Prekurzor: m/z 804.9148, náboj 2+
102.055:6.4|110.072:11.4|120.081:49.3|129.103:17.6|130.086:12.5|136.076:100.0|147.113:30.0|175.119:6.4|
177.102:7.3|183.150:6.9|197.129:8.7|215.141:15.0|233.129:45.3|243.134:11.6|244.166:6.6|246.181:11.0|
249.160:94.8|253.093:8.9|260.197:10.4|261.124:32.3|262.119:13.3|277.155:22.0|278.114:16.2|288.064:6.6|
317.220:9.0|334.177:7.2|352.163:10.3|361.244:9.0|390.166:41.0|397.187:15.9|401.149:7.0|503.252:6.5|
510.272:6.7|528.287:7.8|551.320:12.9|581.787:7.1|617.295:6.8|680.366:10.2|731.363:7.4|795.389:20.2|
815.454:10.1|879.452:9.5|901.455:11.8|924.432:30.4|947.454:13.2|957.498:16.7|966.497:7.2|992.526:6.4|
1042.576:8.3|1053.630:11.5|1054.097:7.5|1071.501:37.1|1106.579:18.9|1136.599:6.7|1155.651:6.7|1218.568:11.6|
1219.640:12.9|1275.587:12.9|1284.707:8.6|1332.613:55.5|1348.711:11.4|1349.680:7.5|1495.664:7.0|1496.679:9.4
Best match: PYEINLM(ox)EELTLK
P(correct): 99%
Molecular formula: C72H117N15O24S
Calculated monoisotopic mass: 1607.8117 Da
Precursor error: +2.1 ppm
Bond coverage: 8 of 12
Measured neutral mass: 1607.815 Da
Identified fragments:
mz,ion
136.076,immonium Y
1332.613,b_11-NH3
233.129,a_2
390.166,b_3
1071.501,b_9-CH4SO
261.124,b_2
147.113,y_1
1106.579,y_9
129.103,y_1-H2O
130.086,y_1-NH3
1348.711,y_11
260.197,y_2
815.454,y_7-CH4SO
879.452,y_7
361.244,y_3
1284.707,y_11-CH4SO
1042.576,y_9-CH4SO
617.295,b_5
503.252,b_4
992.526,y_8
102.055,immonium E

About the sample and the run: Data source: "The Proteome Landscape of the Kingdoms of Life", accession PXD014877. Sample conditions: organism: Gallus gallus; fraction: high-pH fraction 7. Cleaved with trypsin. MS instrument: Q Exactive | fragmentation: HCD.